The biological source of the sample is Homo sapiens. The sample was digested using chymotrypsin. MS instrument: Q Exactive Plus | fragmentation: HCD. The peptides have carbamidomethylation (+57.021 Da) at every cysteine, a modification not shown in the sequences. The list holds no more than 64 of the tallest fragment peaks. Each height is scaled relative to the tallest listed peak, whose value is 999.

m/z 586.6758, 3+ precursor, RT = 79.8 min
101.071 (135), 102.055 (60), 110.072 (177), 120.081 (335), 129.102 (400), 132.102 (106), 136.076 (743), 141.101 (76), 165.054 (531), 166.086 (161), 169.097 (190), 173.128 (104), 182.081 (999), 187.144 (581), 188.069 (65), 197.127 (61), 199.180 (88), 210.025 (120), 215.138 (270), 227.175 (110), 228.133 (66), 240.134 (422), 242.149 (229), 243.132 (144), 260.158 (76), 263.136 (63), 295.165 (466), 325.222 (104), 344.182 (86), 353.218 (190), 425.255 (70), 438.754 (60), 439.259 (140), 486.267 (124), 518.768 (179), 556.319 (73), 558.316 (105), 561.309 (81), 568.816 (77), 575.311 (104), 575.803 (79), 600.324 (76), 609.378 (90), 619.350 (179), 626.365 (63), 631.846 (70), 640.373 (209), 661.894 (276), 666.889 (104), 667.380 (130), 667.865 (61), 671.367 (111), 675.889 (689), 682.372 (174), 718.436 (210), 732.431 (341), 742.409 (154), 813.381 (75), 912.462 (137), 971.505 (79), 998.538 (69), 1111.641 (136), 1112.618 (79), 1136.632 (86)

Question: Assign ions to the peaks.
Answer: 182.08 y1 +Y, 295.17 y2 +L, 215.14 b2 +TL, 344.18 b3 +E, 671.37 b6 +KQA, 742.41 b7 +A, 1111.64 b10 +KQL, 640.37 b12++ +PA, 675.89 b13++ +A, 732.43 b14++ +I, 197.13 b2-H2O, 666.89 b13-H2O++, 667.38 b13-NH3++, 187.14 a2, 141.10 internal PA-CO, 169.10 internal PA, 199.18 internal IL-CO, 227.18 internal IL, 240.13 internal PAA, 242.15 internal QL, 243.13 internal LE, 353.22 internal LPAA, 101.07 immonium Q, 102.06 immonium E, 136.08 immonium Y

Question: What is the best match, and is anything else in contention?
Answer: TLEKQAAKQLPAAILY (0.99)

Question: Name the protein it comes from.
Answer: Protein piccolo (PCLO, Q9Y6V0), residues 4170 to 4185.

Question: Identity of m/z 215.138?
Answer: At m/z 215.138 the ion is b2, which denotes the first 2 residues (TL), charge 1+.

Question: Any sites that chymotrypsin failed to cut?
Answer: Count: 2. Location: after L2 and L15.